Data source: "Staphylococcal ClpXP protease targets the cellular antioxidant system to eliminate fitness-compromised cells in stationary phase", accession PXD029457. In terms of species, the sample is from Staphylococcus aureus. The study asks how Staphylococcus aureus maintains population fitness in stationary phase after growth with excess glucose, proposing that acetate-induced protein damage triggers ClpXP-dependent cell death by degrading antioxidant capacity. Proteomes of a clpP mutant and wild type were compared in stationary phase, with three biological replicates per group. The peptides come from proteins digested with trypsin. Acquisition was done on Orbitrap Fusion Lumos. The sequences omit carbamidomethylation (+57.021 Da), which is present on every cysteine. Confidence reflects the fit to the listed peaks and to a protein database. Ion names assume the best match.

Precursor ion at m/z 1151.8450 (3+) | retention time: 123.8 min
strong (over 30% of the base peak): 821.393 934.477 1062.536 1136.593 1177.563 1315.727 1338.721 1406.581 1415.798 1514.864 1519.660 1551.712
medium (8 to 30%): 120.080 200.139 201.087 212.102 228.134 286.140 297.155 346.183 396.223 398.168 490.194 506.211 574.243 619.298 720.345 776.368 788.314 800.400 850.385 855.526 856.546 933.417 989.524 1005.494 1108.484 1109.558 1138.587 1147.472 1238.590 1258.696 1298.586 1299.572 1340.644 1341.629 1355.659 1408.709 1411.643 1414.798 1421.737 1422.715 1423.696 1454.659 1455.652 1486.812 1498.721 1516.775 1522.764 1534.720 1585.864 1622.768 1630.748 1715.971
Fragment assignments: y4 at 346.183, y5 +C at 506.211, y6 +L at 619.298, y7 +T at 720.345, y8 +T at 821.393, y9 +I at 934.477, y11 +GA at 1062.536, y12 +D at 1177.563, y13 +Y at 1340.644, y14 +N at 1454.659, y15 +P at 1551.712, y15²⁺ at 776.368, b3 +GLD at 286.140, b7 at 850.385, b11 at 1298.586, b12 +L at 1411.643, y15-NH3 at 1534.720, b8-H2O at 933.417, int. PNYD at 490.194, Imm-F at 120.080, y14 isotope at 1455.652
Assignment: GLDYYTHTAFELMMDNPNYDGAITTLCGGGR (confidence 99%)
Mods: only the fixed ones
Elemental formula: C149H221N39O50S3
Precursor error: +0.6 ppm
Bond coverage: 15 of 30
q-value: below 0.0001
Taxon: Staphylococcus aureus
Neutral mass: 3452.513 Da